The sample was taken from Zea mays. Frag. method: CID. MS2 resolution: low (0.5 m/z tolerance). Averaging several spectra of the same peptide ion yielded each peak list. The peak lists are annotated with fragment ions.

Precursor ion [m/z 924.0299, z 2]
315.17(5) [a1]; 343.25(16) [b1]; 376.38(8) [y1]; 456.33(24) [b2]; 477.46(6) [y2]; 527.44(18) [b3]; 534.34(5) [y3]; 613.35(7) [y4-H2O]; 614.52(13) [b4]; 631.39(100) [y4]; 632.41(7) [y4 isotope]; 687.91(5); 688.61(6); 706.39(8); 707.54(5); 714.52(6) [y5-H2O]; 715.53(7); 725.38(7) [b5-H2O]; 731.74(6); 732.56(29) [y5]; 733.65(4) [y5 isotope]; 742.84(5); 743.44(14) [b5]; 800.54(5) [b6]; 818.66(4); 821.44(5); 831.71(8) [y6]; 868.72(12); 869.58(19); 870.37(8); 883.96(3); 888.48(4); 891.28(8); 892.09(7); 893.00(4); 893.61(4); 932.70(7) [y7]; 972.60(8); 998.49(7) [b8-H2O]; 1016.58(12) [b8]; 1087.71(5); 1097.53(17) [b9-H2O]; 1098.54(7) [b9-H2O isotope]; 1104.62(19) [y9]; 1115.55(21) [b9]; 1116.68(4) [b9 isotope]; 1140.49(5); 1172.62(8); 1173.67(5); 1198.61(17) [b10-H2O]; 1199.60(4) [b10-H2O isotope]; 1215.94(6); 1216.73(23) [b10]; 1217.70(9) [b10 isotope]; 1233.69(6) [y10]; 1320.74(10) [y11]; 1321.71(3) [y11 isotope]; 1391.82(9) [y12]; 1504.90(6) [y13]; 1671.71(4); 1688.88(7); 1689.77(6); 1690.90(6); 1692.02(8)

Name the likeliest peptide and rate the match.
(tmt)-LIASEGDTVTPGTK(tmt)
Reliability: secure, 99%